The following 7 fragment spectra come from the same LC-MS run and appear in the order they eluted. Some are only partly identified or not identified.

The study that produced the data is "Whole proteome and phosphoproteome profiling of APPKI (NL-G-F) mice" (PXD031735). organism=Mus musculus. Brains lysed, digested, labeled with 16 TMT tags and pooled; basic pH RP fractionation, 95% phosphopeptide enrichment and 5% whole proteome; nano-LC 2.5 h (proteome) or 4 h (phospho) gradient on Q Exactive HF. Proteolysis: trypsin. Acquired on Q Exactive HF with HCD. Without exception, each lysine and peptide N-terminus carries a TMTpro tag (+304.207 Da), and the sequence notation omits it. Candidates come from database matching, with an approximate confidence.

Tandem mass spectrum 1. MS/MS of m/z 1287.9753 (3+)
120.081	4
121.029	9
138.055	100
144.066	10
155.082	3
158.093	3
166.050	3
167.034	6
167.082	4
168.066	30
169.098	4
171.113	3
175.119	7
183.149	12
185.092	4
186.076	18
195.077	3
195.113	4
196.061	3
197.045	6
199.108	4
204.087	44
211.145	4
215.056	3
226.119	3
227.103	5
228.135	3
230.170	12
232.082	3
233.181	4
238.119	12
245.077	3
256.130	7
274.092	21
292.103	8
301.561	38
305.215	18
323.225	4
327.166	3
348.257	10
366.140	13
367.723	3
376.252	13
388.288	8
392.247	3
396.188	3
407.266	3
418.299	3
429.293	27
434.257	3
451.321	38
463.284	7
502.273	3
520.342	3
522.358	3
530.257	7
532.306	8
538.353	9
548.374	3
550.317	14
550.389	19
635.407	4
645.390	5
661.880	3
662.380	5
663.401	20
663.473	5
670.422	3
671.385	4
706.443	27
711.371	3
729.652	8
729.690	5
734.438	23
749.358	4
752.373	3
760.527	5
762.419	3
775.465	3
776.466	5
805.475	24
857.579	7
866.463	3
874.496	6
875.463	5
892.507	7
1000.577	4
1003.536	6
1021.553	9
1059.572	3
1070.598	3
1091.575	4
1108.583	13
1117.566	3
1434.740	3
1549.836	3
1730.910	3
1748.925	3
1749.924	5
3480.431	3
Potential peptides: {"ASSLAASESPASALPTGIPEAEPRS(+79.97)PQS(+79.97)PASK selected as M+2": "80%", "ASSLAASESPASALPT(+79.97)GIPEAEPRSPQS(+79.97)PASK selected as M+2": "5%"}
Protein match: NHS-like protein 3 (Nhsl3, A2A7S8); Species: Mus musculus
Assigned peaks for the first candidate:
* 451.321 = y1+
* 538.353 = y2+
* 706.443 = y4+
* 376.252 = b1+
* 463.284 = b2+
* 550.317 = b3+
* 663.401 = b4+
* 734.438 = b5+
* 805.475 = b6+
* 892.507 = b7+
* 1021.553 = b8+
* 1108.583 = b9+
* 1434.740 = b13+
* 520.342 = y2-H2O+
* 775.465 = y5-H3PO4+
* 1000.577 = y7-H3PO4+
* 532.306 = b3-H2O+
* 645.390 = b4-H2O+
* 874.496 = b7-H2O+
* 1003.536 = b8-H2O+
* 348.257 = a1+
* 635.407 = a4+
* 238.119 = int(SPA-H2O)
* 256.130 = int(SPA)
* 327.166 = int(PASA)
* 305.215 = cleaved tag
* 776.466 = y5-H3PO4+ 13C

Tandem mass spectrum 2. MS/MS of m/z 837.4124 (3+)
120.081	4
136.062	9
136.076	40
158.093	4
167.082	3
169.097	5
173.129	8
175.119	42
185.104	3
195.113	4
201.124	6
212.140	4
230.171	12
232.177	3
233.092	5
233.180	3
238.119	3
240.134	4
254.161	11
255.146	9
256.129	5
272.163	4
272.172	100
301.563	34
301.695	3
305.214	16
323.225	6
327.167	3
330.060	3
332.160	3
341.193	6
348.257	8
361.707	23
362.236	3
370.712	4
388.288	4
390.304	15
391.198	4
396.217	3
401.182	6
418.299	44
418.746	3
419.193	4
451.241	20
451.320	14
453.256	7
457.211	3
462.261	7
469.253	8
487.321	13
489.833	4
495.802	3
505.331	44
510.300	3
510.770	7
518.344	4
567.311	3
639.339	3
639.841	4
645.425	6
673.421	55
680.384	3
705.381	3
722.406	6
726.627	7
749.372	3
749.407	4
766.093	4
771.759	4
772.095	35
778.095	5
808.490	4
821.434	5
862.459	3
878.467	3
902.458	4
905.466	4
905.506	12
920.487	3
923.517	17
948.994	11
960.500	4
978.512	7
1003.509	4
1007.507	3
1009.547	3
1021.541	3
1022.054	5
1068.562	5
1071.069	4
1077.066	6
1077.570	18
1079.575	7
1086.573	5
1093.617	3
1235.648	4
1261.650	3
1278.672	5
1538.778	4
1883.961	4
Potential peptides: {"LSPAYSLGSLTGAS(+79.97)PRQS(+79.97)PR selected as M+1": "85%", "LSPAYSLGS(+79.97)LTGASPRQS(+79.97)PR selected as M+1": "5%"}
Formula: C96[13C]7H172N28[15N]2O38P2; Protein match: Pleckstrin homology-like domain family B member 1 (Phldb1, Q6PDH0); Species: Mus musculus
Assigned peaks for the first candidate:
* 175.119 = y1+
* 272.172 = y2+
* 418.299 = b1+
* 505.331 = b2+
* 673.421 = b4+
* 923.517 = b6+
* 1093.617 = b8+
* 158.093 = y1-NH3+
* 254.161 = y2-H2O+
* 255.146 = y2-NH3+
* 341.193 = y3-H3PO4+
* 469.253 = y4-H3PO4+
* 722.406 = y6-H3PO4+
* 361.707 = y6-H3PO4++
* 487.321 = b2-H2O+
* 905.506 = b6-H2O+
* 390.304 = a1+
* 645.425 = a4+
* 169.097 = int(PA)
* 173.129 = int(SL-CO)
* 201.124 = int(SL)
* 238.119 = int(SPA-H2O)
* 256.129 = int(SPA)
* 332.160 = int(PAY)
* 419.193 = int(SPAY)
* 136.076 = immonium Y
* 305.214 = cleaved tag

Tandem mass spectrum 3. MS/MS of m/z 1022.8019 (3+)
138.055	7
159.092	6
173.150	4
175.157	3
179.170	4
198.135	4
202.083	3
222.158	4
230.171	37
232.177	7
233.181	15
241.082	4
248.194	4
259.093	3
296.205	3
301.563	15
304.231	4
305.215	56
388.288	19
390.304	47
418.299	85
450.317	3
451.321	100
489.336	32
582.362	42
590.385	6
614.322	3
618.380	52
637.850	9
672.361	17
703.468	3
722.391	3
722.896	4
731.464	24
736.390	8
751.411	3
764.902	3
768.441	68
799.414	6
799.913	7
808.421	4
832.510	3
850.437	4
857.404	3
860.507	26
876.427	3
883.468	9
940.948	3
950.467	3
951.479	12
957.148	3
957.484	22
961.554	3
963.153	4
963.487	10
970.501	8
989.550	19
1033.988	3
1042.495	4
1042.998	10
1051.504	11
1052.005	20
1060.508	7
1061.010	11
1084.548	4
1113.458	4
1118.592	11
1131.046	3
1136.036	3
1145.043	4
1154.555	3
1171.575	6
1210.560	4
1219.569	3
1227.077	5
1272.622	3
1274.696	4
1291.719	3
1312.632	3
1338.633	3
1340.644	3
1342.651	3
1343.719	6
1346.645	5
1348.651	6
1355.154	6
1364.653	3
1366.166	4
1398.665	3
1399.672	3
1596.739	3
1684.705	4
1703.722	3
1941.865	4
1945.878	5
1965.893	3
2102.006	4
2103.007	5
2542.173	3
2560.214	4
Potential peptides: {"IAELEEERS(+79.97)QGST(+79.97)SNSDWMK selected as M+1": "60%", "IAELEEERS(+79.97)QGS(+79.97)TSNSDWMK selected as M+1": "35%"}
Protein match: Microtubule-associated protein 1B (Map1b, P14873); Species: Mus musculus
Assigned peaks for the first candidate:
* 451.321 = y1+
* 582.362 = y2+
* 768.441 = y3+
* 883.468 = y4+
* 970.501 = y5+
* 1084.548 = y6+
* 1171.575 = y7+
* 418.299 = b1+
* 489.336 = b2+
* 618.380 = b3+
* 731.464 = b4+
* 860.507 = b5+
* 989.550 = b6+
* 1118.592 = b7+
* 1274.696 = b8+
* 637.850 = b8++
* 857.404 = b12++
* 751.411 = y3-NH3+
* 1154.555 = y7-NH3+
* 1398.665 = y10-H3PO4+
* 1343.719 = b9-H3PO4+
* 672.361 = b9-H3PO4++
* 736.390 = b10-H3PO4++
* 764.902 = b11-H3PO4++
* 808.421 = b12-H3PO4++
* 390.304 = a1+
* 590.385 = a3+
* 703.468 = a4+
* 832.510 = a5+
* 961.554 = a6+
* 202.083 = int(SN)
* 241.082 = int(EE-H2O)
* 259.093 = int(EE)
* 159.092 = immonium W
* 305.215 = cleaved tag
* 1399.672 = y10-H3PO4+ 13C

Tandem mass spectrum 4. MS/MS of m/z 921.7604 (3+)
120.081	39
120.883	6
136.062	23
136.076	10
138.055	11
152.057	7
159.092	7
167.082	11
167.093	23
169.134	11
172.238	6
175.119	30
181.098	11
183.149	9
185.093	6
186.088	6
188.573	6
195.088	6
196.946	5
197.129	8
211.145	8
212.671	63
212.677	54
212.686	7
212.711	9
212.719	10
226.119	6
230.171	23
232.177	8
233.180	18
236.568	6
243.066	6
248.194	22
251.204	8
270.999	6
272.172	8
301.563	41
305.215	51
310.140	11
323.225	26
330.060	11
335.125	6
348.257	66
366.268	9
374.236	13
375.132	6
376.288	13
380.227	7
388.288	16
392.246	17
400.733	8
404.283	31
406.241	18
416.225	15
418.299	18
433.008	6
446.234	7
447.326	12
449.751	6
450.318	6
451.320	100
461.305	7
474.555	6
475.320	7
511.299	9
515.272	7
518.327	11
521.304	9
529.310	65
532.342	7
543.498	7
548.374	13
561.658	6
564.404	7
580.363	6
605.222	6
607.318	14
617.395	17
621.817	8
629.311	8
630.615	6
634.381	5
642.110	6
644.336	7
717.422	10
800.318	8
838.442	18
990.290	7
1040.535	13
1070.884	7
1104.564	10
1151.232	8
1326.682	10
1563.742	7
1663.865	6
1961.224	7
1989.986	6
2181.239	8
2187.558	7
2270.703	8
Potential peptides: {"SFGS(+79.97)GT(+79.97)ELGHWVTTPPDIPGSR selected as M+1": "80%"}
Assigned peaks:
* 175.119 = y1+
* 416.225 = y4+
* 529.310 = y5+
* 644.336 = y6+
* 838.442 = y8+
* 1040.535 = y10+
* 392.246 = b1+
* 511.299 = y5-H2O+
* 521.304 = b2-H2O+
* 120.081 = immonium F
* 159.092 = immonium W
* 305.215 = cleaved tag

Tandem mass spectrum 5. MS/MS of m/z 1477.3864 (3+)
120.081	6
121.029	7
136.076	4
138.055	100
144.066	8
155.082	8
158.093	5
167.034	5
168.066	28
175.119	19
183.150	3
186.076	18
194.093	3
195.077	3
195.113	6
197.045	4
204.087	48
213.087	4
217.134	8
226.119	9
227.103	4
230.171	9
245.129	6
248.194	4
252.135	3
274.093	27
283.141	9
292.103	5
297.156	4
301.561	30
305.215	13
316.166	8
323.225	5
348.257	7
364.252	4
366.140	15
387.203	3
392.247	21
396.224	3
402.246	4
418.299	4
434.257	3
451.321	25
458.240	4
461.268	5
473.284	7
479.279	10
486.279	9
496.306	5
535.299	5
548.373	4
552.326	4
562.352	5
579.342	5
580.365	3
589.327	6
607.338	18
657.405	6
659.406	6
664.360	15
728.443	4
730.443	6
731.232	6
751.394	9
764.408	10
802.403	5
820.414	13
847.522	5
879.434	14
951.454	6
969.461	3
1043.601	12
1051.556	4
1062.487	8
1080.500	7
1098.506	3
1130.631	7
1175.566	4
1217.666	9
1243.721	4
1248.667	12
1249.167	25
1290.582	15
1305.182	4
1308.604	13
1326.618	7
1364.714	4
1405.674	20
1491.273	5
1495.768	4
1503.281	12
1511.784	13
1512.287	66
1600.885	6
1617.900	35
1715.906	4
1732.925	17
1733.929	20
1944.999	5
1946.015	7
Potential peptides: {"SSQGSS(+79.97)MEIDPQATEPGQLRPDDSLTVSSPFAAAIAGAVR selected as M+2": "60%", "SSQGSSMEIDPQAT(+79.97)EPGQLRPDDSLTVSSPFAAAIAGAVR selected as M+2": "30%"}
Protein match: SH3 and multiple ankyrin repeat domains protein 2 (Shank2, Q80Z38); Species: Mus musculus
Assigned peaks for the first candidate:
* 175.119 = y1+
* 402.246 = y4+
* 473.284 = y5+
* 657.405 = y7+
* 728.443 = y8+
* 1043.601 = y11+
* 1130.631 = y12+
* 1217.666 = y13+
* 1617.900 = y17+
* 1732.925 = y18+
* 1944.999 = y20+
* 1248.667 = y25++
* 1511.784 = y30++
* 392.247 = b1+
* 479.279 = b2+
* 607.338 = b3+
* 664.360 = b4+
* 751.394 = b5+
* 158.093 = y1-NH3+
* 1600.885 = y17-NH3+
* 1715.906 = y18-NH3+
* 1503.281 = y30-NH3++
* 461.268 = b2-H2O+
* 589.327 = b3-H2O+
* 820.414 = b6-H3PO4+
* 951.454 = b7-H3PO4+
* 1080.500 = b8-H3PO4+
* 1308.604 = b10-H3PO4+
* 364.252 = a1+
* 579.342 = a3+
* 283.141 = int(PGQ)
* 297.156 = int(PQA)
* 316.166 = int(PFA)
* 387.203 = int(PFAA)
* 396.224 = int(PGQL)
* 458.240 = int(PFAAA)
* 552.326 = int(PGQLR)
* 120.081 = immonium F
* 305.215 = cleaved tag
* 1249.167 = y25++ 13C
* 1512.287 = y30++ 13C
* 1733.929 = y18+ 13C
* 1946.015 = y20+ 13C

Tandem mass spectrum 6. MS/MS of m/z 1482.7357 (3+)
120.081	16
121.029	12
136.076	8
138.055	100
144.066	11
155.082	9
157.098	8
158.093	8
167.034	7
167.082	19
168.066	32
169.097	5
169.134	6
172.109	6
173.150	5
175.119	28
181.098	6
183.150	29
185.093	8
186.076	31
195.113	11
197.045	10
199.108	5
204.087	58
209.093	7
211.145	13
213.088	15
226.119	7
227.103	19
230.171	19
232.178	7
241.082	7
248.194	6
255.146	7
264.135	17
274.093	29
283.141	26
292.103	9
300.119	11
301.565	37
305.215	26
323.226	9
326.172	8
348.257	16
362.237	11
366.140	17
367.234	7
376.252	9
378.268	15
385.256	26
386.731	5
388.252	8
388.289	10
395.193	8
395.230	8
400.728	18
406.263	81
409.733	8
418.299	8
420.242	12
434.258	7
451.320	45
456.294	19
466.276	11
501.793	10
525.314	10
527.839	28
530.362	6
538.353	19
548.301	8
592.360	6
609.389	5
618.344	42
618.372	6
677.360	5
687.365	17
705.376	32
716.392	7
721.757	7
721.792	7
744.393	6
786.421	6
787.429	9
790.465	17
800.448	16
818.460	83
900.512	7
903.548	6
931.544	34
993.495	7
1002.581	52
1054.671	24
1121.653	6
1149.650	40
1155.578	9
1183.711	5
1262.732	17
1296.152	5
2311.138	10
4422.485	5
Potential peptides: {"TPDSLIAFIPGQPS(+79.97)PIPEVSEESEEEEPKS(+79.97)APLR selected as M+2": "45%", "TPDSLIAFIPGQPSPIPEVSEES(+79.97)EEEEPKS(+79.97)APLR selected as M+2": "30%", "TPDSLIAFIPGQPSPIPEVS(+79.97)EESEEEEPKS(+79.97)APLR selected as M+2": "15%"}
Protein match: 480-kDa ankyrinG (Ank3, W6PPR4); Species: Mus musculus
Assigned peaks for the first candidate:
* 175.119 = y1+
* 385.256 = y3+
* 456.294 = y4+
* 406.263 = b1+
* 618.344 = b3+
* 705.376 = b4+
* 818.460 = b5+
* 931.544 = b6+
* 1002.581 = b7+
* 1149.650 = b8+
* 1262.732 = b9+
* 158.093 = y1-NH3+
* 525.314 = y5-H3PO4+
* 1054.671 = y7-H3PO4+
* 527.839 = y7-H3PO4++
* 1183.711 = y8-H3PO4+
* 592.360 = y8-H3PO4++
* 687.365 = b4-H2O+
* 800.448 = b5-H2O+
* 378.268 = a1+
* 790.465 = a5+
* 903.548 = a6+
* 1121.653 = a8+
* 283.141 = int(PGQ)
* 300.119 = int(PDS)
* 326.172 = int(PEV)
* 120.081 = immonium F
* 305.215 = cleaved tag

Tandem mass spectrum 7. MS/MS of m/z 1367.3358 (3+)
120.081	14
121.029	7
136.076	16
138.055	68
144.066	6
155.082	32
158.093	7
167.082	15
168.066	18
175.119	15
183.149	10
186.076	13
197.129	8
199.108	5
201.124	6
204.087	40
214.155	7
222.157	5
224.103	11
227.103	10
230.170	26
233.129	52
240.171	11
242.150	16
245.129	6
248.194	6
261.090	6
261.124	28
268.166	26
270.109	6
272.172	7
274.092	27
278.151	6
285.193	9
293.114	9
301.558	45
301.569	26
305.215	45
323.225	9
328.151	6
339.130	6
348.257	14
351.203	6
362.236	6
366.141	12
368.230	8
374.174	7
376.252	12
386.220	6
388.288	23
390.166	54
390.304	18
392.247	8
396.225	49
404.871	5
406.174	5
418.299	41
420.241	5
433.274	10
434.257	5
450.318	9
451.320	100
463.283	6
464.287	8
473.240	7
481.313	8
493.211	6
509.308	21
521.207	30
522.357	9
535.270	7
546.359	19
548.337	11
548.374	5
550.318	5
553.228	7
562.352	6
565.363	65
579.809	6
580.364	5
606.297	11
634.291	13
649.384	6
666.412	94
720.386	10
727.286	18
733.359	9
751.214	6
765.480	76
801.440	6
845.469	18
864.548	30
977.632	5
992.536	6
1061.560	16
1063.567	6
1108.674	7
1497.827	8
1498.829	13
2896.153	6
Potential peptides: {"LQST(+79.97)EFS(+79.97)PSGSEAGSPGLQIYPYEMLVVTNK selected as M+2": "35%", "LQS(+79.97)TEFS(+79.97)PSGSEAGSPGLQIYPYEMLVVTNK selected as M+2": "35%", "LQSTEFS(+79.97)PSGSEAGS(+79.97)PGLQIYPYEMLVVTNK selected as M+2": "5%"}
Assigned peaks for the first candidate:
* 451.320 = y1+
* 565.363 = y2+
* 666.412 = y3+
* 765.480 = y4+
* 864.548 = y5+
* 977.632 = y6+
* 1108.674 = y7+
* 1497.827 = y10+
* 418.299 = b1+
* 546.359 = b2+
* 548.337 = y2-NH3+
* 649.384 = y3-NH3+
* 845.469 = b5-H3PO4+
* 992.536 = b6-H3PO4+
* 390.304 = a1+
* 268.166 = int(PGL)
* 374.174 = int(EML)
* 390.166 = int(PYE)
* 396.225 = int(PGLQ)
* 473.240 = int(EMLV)
* 509.308 = int(PGLQI)
* 521.207 = int(PYEM)
* 553.228 = int(YPYE)
* 634.291 = int(PYEML)
* 733.359 = int(PYEMLV)
* 120.081 = immonium F
* 136.076 = immonium Y
* 305.215 = cleaved tag
* 1498.829 = y10+ 13C